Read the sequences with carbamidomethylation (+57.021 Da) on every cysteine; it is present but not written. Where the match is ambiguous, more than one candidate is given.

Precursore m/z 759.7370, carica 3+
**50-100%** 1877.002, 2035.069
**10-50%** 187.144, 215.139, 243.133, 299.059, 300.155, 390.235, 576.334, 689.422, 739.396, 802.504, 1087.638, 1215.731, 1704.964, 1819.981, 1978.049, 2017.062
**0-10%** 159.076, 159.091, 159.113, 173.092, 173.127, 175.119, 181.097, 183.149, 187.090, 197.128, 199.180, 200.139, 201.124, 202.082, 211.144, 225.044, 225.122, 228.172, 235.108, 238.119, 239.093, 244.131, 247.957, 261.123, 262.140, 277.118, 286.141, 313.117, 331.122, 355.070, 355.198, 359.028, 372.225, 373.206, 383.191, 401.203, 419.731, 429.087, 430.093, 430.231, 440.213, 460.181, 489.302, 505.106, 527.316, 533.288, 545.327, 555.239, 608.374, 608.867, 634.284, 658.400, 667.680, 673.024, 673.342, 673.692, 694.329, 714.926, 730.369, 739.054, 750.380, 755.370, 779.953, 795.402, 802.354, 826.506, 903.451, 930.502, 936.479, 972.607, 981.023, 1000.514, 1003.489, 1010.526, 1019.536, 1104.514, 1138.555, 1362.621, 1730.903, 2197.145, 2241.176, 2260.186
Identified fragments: {"262.140": "y2+ +DK", "390.235": "y3+ +K", "489.302": "y4+ +V", "576.334": "y5+ +S", "689.422": "y6+ +I", "802.504": "y7+ +L", "972.607": "y9+ +GL", "1087.638": "y10+ +D", "1215.731": "y11+ +K", "608.374": "y11++", "714.926": "y13++ +NV", "1704.964": "y15+ +FE", "1819.981": "y16+ +D", "1877.002": "y17+ +G", "1978.049": "y18+ +T", "2035.069": "y19+ +G", "243.133": "b2+ +(fo)-TL", "300.155": "b3+ +G", "401.203": "b4+ +T", "1362.621": "b13+", "244.131": "y2-H2O+", "372.225": "y3-H2O+", "373.206": "y3-NH3+", "981.023": "y18-NH3++", "2017.062": "y19-H2O+", "225.122": "b2-H2O+", "383.191": "b4-H2O+", "440.213": "b5-H2O+", "555.239": "b6-H2O+", "215.139": "a2+", "159.076": "internal-GT", "173.127": "internal-IS-CO", "201.124": "internal-IS", "228.172": "internal-VK", "277.118": "internal-FE", "286.141": "internal-DGL", "331.122": "internal-GTGD", "430.231": "internal-SVKD"}
Rank 1: (fo)-TLGTGDFENVKDGLLISVKDK
How sure: 0.75
Close rivals: T(fo)LGTGDFENVKDGLLISVKDK 0.10
The peaks do not settle the modification site.
From protein: T9SS sorting signal type C domain-containing protein (SAMN05444388_1341, A0A1M5WDX0)

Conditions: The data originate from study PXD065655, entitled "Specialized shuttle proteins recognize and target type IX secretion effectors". Species: Flavobacterium johnsoniae. Recorded for this sample: strain: CJ1827 (streptomycin-resistant derivative of ATCC 17061); material: cell lysate; medium: Casitone Yeast Extract (CYE); extract: anti-GFP co-immunoprecipitation after DSSO cross-linking. Enzyme: trypsin. MS used: Q Exactive Plus. Processing: isotope clusters collapsed and converted to charge 1; other peaks left as measured.